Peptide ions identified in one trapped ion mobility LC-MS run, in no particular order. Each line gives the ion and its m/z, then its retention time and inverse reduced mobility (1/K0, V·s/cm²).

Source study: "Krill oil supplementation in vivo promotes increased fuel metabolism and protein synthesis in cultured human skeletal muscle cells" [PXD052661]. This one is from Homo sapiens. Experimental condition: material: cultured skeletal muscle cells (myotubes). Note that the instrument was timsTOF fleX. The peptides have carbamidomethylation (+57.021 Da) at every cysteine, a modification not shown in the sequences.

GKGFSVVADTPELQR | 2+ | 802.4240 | 23.2 min | 0.957
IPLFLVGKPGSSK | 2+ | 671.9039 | 47.2 min | 0.912
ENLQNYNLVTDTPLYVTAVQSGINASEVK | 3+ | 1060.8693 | 51.5 min | 1.132
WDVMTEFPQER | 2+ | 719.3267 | 33.8 min | 0.895
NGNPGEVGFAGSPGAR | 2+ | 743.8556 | 16.3 min | 0.882
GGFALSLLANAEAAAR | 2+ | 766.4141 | 46.2 min | 1.017
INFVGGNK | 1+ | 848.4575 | 14.2 min | 1.209
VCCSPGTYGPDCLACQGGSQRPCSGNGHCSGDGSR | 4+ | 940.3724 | 15.5 min | 0.925
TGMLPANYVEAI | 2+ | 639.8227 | 44.6 min | 0.892
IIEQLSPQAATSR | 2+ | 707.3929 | 20.4 min | 0.900
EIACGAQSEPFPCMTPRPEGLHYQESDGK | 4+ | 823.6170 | 27.6 min | 0.929
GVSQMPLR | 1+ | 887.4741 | 14.5 min | 1.253
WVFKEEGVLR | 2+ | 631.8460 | 25.4 min | 0.869
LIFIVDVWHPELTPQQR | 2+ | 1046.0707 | 49.9 min | 1.150
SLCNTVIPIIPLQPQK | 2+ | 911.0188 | 45.5 min | 1.020
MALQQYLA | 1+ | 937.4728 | 34.7 min | 1.275
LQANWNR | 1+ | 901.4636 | 12.0 min | 1.251
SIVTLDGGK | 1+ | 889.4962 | 16.9 min | 1.259
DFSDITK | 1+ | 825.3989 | 17.2 min | 1.198
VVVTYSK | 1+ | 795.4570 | 10.1 min | 1.183
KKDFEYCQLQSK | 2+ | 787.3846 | 10.4 min | 0.932
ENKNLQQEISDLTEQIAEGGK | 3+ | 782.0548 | 45.2 min | 0.861
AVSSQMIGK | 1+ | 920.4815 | 10.8 min | 1.272
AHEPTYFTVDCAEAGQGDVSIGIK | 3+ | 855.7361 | 31.7 min | 0.917
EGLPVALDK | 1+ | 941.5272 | 23.9 min | 1.272
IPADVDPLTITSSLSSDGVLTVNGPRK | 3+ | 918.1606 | 47.5 min | 1.039
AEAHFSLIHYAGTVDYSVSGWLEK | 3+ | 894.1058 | 42.9 min | 0.916
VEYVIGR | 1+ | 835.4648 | 16.1 min | 1.212
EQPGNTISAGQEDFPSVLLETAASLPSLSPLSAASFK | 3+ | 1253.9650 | 64.1 min | 1.091
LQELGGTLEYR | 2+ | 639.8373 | 23.7 min | 0.887
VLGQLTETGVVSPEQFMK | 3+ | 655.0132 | 40.9 min | 0.880
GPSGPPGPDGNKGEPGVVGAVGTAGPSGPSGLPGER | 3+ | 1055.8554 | 26.2 min | 0.960
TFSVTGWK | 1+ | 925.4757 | 24.7 min | 1.261
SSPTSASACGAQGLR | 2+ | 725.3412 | 10.7 min | 0.897
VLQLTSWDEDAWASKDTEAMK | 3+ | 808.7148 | 36.1 min | 0.953
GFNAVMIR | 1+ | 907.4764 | 23.3 min | 1.270
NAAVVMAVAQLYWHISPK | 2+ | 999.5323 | 51.4 min | 1.172
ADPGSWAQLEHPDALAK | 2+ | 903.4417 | 28.1 min | 1.060
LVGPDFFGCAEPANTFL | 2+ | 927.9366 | 58.2 min | 1.011
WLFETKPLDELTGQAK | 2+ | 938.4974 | 40.7 min | 1.077
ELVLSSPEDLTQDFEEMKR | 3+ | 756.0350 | 42.6 min | 0.862
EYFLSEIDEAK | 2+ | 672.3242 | 32.0 min | 0.900
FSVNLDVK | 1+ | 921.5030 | 26.6 min | 1.271
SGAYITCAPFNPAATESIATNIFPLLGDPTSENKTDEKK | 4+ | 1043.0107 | 55.3 min | 1.015
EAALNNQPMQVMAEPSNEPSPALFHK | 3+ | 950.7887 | 33.3 min | 0.926
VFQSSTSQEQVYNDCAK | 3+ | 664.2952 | 15.4 min | 0.853
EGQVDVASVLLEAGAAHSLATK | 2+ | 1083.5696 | 42.2 min | 1.209
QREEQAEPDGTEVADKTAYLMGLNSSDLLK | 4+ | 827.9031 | 39.1 min | 0.972
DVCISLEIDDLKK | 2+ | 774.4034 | 33.2 min | 0.987
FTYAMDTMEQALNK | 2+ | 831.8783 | 33.8 min | 0.990